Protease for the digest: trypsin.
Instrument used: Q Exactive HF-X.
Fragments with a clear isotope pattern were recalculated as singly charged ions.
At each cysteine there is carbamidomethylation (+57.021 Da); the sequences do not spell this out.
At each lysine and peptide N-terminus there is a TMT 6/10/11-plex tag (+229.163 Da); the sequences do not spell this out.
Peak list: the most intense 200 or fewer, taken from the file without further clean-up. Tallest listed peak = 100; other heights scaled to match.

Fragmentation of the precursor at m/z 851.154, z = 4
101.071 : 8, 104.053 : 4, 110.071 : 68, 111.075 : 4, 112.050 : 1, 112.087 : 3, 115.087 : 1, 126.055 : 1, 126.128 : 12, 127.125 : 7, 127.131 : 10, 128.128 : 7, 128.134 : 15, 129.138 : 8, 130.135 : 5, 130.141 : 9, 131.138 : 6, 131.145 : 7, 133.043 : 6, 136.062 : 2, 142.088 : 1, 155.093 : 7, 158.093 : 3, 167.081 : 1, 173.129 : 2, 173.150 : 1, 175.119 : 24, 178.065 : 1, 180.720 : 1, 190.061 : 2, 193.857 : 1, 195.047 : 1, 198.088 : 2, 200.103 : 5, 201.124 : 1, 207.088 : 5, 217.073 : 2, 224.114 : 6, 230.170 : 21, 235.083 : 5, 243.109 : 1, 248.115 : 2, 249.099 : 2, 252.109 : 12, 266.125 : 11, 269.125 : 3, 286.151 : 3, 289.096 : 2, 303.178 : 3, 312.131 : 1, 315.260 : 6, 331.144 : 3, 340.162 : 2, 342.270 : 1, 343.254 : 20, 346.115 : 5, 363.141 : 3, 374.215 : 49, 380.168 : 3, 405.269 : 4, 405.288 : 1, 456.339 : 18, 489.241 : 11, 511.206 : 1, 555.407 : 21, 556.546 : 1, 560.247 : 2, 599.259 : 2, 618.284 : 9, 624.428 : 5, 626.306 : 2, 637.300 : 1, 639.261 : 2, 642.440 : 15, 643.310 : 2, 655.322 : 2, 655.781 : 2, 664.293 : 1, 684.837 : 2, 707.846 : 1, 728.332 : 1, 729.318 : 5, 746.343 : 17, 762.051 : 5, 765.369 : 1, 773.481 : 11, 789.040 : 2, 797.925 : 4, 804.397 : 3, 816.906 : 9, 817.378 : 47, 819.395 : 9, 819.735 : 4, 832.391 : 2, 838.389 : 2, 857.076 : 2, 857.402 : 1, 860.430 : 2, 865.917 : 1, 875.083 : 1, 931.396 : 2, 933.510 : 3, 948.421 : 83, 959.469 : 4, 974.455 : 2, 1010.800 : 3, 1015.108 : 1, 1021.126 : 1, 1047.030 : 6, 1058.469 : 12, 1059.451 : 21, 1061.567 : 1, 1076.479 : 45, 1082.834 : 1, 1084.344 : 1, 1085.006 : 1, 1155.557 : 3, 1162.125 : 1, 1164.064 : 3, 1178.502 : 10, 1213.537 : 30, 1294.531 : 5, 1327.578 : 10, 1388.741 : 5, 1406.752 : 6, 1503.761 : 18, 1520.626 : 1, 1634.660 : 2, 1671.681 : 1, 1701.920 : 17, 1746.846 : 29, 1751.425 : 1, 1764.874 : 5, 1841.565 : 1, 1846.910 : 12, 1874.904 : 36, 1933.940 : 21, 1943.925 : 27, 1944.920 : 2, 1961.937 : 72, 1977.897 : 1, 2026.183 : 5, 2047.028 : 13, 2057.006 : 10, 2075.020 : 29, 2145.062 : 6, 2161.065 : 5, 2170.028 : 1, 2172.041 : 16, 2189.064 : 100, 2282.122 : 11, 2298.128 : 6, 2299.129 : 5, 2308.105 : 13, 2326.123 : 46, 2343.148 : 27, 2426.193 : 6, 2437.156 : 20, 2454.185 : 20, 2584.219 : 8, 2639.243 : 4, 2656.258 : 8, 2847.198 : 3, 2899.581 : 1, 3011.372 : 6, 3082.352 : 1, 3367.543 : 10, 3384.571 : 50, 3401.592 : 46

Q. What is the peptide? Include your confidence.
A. LLVSMCQGNRDENQSINHQMAQEDAQR
Assignment confidence: 99%

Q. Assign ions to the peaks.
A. 101.071 is immonium Q; 104.053 is immonium M; 110.071 is immonium H; 111.075 is immonium H 13C; 112.087 is immonium R-NH3; 126.128 is tag reporter; 127.125 is tag reporter; 127.131 is tag reporter; 128.128 is tag reporter; 128.134 is tag reporter; 129.138 is tag reporter; 130.135 is tag reporter; 130.141 is tag reporter; 131.138 is tag reporter; 131.145 is tag reporter; 133.043 is immonium C(cam); 158.093 is y1-NH3; 173.129 is int(SI-CO); 175.119 is y1; 200.103 is int(AQ); 201.124 is int(SI); 224.114 is int(NH-CO); 230.170 is intact tag; 243.109 is int(NQ); 252.109 is int(NH); 266.125 is int(HQ); 286.151 is y2-NH3; 289.096 is int(CQ); 303.178 is y2; 315.260 is a1; 331.144 is int(QMA); 343.254 is b1; 346.115 is int(CQG); 374.215 is y3; 380.168 is int(NHQ); 456.339 is b2; 489.241 is y4; 511.206 is int(NHQM); 555.407 is b3; 618.284 is y5; 624.428 is b4-H2O; 642.440 is b4; 655.781 is y11-NH3++; 664.293 is y11++; 728.332 is y6-H2O; 729.318 is y6-NH3; 746.343 is y6; 773.481 is b5; 816.906 is b12++; 817.378 is y7; 931.396 is y8-NH3; 933.510 is b6; 948.421 is y8; 1058.469 is y9-H2O; 1059.451 is y9-NH3; 1061.567 is b7; 1076.479 is y9; 1213.537 is y10; 1327.578 is y11; 1388.741 is b10; 1503.761 is b11; 1746.846 is b13; 1846.910 is a14; 1874.904 is b14; 1933.940 is a15; 1943.925 is b15-H2O; 1944.920 is b15-H2O 13C; 1961.937 is b15; 2047.028 is a16; 2057.006 is b16-H2O; 2075.020 is b16; 2161.065 is a17; 2172.041 is b17-NH3; 2189.064 is b17; 2298.128 is a18; 2299.129 is a18 13C; 2308.105 is b18-H2O; 2326.123 is b18; 2426.193 is a19; 2437.156 is b19-NH3; 2454.185 is b19; 2639.243 is b21-NH3; 2656.258 is b21; 2847.198 is y24; 3011.372 is b24-NH3; 3401.592 is precursor

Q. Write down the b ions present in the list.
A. b1, b2, b3, b4, b5, b6, b7, b10, b11, b12, b13, b14, b15, b16, b17, b18, b19 and b21.

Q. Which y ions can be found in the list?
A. y1, y2, y3, y4, y5, y6, y7, y8, y9, y10, y11 and y24.